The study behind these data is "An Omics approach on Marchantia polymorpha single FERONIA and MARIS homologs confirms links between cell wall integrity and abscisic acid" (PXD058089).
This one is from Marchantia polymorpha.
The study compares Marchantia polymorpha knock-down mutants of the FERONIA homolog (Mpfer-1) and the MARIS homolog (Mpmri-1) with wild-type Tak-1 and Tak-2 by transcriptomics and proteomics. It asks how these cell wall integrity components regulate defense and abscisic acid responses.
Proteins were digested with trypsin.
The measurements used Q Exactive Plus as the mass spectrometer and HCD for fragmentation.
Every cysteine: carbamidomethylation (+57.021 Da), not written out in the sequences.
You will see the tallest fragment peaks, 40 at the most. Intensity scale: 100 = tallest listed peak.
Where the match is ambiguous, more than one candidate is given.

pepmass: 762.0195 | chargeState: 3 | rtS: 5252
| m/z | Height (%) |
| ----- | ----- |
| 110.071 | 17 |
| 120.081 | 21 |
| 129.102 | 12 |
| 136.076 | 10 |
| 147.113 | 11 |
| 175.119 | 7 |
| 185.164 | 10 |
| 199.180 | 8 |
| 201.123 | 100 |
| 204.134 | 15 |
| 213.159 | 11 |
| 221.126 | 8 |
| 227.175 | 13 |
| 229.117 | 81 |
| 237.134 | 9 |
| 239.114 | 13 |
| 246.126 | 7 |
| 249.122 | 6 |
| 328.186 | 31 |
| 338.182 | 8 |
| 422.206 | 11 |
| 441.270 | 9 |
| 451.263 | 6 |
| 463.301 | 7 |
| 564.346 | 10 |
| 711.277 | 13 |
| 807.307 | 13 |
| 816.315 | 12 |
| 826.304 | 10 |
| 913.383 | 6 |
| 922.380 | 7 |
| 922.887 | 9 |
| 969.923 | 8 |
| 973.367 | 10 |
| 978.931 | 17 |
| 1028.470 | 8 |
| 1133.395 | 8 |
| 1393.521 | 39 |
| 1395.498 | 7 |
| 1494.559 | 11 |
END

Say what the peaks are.
147.113 (y1+ +K), 204.134 (y2+ +G), 422.206 (y4+ +SM), 711.277 (y6+ +CE), 826.304 (y7+ +D), 973.367 (y8+ +F), 1133.395 (y9+ +C), 1393.521 (y11+ +PY), 1494.559 (y12+ +T), 816.315 (y13++ +H), 922.380 (y15++ +LV), 978.931 (y16++ +L), 1028.470 (y17++ +V), 229.117 (b2+ +DL), 328.186 (b3+ +V), 441.270 (b4+ +L), 129.102 (y1-H2O+), 807.307 (y13-H2O++), 913.383 (y15-H2O++), 969.923 (y16-H2O++), 201.123 (a2+), 185.164 (int LV-CO), 199.180 (int LL-CO), 213.159 (int LV), 227.175 (int LL), 237.134 (int VH), 239.114 (int HT), 338.182 (int VHT), 451.263 (int LVHT), 463.301 (int LLVH), 110.071 (imm(H)), 120.081 (imm(F)), 136.076 (imm(Y)), 922.887 (y15++ 13C)

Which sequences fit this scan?
#1 DLVLLVHTPYCFDCESMGK (high)

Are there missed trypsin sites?
Zero missed sites.

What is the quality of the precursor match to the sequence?
We calculate m/z 762.0197, so the error is -0.3 ppm.

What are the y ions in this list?
y1, y2, y4, y6, y7, y8, y9, y11, y12, y13, y15, y16 and y17.

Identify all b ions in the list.
b2, b3 and b4.